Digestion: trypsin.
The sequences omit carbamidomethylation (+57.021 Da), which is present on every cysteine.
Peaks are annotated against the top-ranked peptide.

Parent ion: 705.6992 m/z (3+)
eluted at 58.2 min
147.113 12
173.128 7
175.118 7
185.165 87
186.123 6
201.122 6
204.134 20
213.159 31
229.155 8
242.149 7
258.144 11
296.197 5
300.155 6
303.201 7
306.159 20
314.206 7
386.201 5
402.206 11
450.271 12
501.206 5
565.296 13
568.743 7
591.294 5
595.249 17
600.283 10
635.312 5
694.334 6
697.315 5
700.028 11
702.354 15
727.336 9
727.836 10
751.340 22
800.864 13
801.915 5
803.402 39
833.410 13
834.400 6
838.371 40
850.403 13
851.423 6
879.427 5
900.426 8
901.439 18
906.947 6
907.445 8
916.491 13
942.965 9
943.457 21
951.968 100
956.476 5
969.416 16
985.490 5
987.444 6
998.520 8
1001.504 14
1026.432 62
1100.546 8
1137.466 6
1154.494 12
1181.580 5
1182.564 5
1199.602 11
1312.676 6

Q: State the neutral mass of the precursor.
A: A neutral mass of 2114.076 Da follows from (m/z − 1.00728) × 3.

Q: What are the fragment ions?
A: 147.113 y1, 173.128 int. VT-28, 185.165 a2, 186.123 y2-18, 201.122 int. VT, 204.134 y2, 213.159 b2, 296.197 b3-18, 303.201 y3, 314.206 b3, 402.206 y7^2, 450.271 y4, 501.206 int. THDF, 565.296 y5, 591.294 b11-18^2, 700.028 parent-17^3, 702.354 y6, 803.402 y7, 833.410 b15^2, 901.439 y16^2, 906.947 b16^2, 907.445 b16^2 M+1, 916.491 y8, 942.965 y17-18^2, 943.457 y17-17^2, 951.968 y17^2, 956.476 b17^2, 998.520 b9, 1001.504 y18^2, 1100.546 y10-17, 1181.580 b11-18, 1182.564 b11-17, 1199.602 b11, 1312.676 b12

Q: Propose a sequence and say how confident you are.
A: LVTVARDENNSITHDFVGK, 0.99

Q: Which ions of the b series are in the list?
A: b2, b3, b9, b11, b12, b15, b16 and b17.